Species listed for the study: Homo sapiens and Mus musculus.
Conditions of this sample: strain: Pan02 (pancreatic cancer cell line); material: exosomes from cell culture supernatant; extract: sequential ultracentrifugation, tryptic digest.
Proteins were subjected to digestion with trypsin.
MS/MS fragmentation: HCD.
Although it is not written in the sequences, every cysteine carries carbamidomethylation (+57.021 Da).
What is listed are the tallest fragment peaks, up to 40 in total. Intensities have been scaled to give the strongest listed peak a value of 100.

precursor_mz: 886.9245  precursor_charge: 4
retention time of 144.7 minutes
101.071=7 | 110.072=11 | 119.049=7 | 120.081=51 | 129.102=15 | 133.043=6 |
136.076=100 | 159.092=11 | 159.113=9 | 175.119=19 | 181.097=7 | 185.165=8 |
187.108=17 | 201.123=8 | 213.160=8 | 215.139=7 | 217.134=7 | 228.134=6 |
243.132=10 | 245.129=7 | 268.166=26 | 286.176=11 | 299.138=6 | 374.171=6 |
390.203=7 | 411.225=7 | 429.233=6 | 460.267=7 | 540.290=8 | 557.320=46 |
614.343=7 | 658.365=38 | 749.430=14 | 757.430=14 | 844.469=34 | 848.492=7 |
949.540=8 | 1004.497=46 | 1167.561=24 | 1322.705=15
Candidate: VSVLEFLLQVHGSEDQDFGNYYCSVTPWVR (90%)
Elemental formula: C161H234N40O49S; Theoretical neutral mass: 3543.6769 Da; Order not shown by the fragments: V1-S2, L4-Y21, W28-V29
Identified fragments:
mz,ion
136.076,immonium Y
120.081,immonium F
1004.497,y8
557.320,y4
658.365,y5
844.469,y7
268.166,b3-H2O
1167.561,y9
175.119,y1
187.108,b2
757.430,y6
159.092,immonium W
110.072,immonium H
286.176,b3
243.132,internal LE
159.113,a2
185.165,internal VL-CO
213.160,internal VL
201.123,internal VT
540.290,y4-NH3
101.071,immonium Q
390.203,internal LEF
460.267,y3
215.139,internal LE-CO
429.233,internal SVLE
133.043,immonium C(cam)
228.134,internal QV